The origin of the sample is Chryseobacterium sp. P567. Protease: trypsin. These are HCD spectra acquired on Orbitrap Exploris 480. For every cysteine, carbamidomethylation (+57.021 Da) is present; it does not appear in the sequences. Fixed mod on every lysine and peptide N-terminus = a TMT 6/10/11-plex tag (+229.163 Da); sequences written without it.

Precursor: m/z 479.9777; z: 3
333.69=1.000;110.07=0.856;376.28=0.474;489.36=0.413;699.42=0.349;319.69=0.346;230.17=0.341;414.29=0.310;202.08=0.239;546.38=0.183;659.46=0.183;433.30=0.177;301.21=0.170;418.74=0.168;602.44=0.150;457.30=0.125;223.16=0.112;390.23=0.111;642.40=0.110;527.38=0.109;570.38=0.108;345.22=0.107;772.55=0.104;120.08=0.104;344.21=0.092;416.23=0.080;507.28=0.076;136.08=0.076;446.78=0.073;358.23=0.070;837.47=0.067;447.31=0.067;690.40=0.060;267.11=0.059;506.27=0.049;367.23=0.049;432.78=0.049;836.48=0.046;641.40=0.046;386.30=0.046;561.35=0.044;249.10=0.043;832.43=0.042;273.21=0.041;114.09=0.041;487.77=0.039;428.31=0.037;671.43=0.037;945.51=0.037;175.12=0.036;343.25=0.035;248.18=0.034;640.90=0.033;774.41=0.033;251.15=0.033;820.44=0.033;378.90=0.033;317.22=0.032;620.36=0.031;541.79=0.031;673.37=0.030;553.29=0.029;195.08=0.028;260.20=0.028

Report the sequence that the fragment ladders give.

The precursor ion at m/z 479.9777 carries charge 3+, so its neutral mass is 1436.911 Da.

y series, C-terminal residue first, counted from water plus a proton (19.018):
y1 376.28: +357.26 = K(+229.16)
y2 489.36: +113.08 = L/I
y3 602.44: +113.08 = L/I
From the final y ion to the whole peptide (MH+): 835.48 = residues left unassigned

b series, N-terminal end first, starting from the mass of a proton (1.007):
b1 358.23: +357.22 = Q with the terminal +229.16
b2 457.30: +99.07 = V
b3 570.38: +113.08 = L/I
b4 699.42: +129.04 = E
b5 836.48: +137.06 = H
MH+ - H2O - last b ion: 583.43 = residues left unassigned

Spectrum assigned to QVIEHIIK (calc. 1436.912 Da). The steps do not tell L from I, so the letters chosen there are not shown by the ladders.

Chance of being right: 0.99
Fragment ions: H immonium 110.07, tag ion 230.17, b1 358.23, y1 376.28, b5^2 418.74, b2 457.30, y2 489.36, b3 570.38, y3 602.44, a4 671.43, b4 699.42, b5 836.48